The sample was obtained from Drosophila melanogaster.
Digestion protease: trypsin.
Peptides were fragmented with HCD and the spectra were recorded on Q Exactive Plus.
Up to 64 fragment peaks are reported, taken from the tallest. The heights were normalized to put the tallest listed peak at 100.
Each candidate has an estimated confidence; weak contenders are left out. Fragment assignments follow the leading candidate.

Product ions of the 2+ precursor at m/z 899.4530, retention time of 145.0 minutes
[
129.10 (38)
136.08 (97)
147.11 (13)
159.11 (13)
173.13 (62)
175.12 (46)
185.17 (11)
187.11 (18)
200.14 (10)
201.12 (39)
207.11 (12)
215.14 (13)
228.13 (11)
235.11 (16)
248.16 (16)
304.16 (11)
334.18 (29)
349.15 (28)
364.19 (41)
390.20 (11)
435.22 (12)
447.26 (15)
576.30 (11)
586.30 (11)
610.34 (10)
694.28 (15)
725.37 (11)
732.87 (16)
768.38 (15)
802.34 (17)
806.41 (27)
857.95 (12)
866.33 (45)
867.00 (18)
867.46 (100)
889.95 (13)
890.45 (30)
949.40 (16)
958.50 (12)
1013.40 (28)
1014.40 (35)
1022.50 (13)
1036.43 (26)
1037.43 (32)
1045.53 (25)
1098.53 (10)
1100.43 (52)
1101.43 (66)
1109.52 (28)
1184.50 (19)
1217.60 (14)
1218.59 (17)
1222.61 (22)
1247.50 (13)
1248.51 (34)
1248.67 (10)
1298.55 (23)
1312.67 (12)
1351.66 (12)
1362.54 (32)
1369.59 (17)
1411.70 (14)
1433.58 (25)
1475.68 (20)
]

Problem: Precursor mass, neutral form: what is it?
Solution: Subtract 1.00728 from the m/z and multiply the result by 2: 1796.891 Da.

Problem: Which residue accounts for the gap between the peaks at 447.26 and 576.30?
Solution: Observed 129.04, residue mass 129.04, matched to glutamate (E).

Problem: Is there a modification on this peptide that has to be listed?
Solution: Yes, report oxidation on M12.

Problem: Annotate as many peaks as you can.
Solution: prec-CH4SO++ 867.46, y1 175.12, prec-H2O++ 890.45, b3 334.18, y9 1109.52, y13++ 806.41, y9-CH4SO 1045.53, y10 1222.61, b2 187.11, y12++ 732.87, b4 447.26, y5 694.28, a2 159.11, y8 1022.50, y11 1351.66, y8-CH4SO 958.50, b5 576.30, y2 304.16

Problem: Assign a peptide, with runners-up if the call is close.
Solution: SVFLELSSLKNM(ox)EER, confident, 99%

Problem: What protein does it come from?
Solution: Golgi pH regulator (GPHR, Q3ZAN1), residues 259 to 273.

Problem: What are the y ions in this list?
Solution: y1, y2, y5, y8, y9, y10, y11, y12 and y13.

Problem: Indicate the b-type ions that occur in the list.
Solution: b2, b3, b4 and b5.

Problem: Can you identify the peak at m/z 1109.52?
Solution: m/z 1109.52: y9, the last 9 residues (SSLKNMEER), charge 1+.